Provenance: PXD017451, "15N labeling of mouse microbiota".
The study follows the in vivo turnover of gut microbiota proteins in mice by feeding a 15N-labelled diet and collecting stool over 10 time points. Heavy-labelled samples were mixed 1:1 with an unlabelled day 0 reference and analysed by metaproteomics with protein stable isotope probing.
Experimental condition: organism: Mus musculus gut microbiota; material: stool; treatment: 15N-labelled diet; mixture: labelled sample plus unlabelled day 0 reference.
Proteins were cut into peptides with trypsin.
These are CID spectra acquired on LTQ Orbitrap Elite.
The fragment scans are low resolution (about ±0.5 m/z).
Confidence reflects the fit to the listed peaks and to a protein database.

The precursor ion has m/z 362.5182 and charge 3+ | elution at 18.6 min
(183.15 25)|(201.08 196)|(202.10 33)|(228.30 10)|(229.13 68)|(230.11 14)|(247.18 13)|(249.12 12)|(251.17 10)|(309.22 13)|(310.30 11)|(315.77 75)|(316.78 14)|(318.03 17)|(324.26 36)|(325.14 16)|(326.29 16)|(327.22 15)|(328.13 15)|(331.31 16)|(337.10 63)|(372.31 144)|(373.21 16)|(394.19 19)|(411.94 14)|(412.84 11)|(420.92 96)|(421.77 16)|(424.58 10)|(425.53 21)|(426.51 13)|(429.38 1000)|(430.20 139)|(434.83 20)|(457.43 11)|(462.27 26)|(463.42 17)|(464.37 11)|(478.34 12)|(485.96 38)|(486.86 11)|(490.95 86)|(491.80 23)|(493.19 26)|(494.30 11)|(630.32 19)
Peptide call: DLNIHVSC(+57.02)K, almost certain
Bonds covered: 5 of 8 | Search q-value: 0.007 | Neutral mass: 1084.533 Da | Residues whose order the peaks leave open: V6-K9
Fragment ions: {"201.08": "a2", "229.13": "b2", "315.77": "y5²⁺", "324.26": "y8³⁺", "372.31": "y6²⁺", "429.38": "y7²⁺", "485.96": "y8²⁺", "493.19": "y4", "494.30": "y4 isotope"}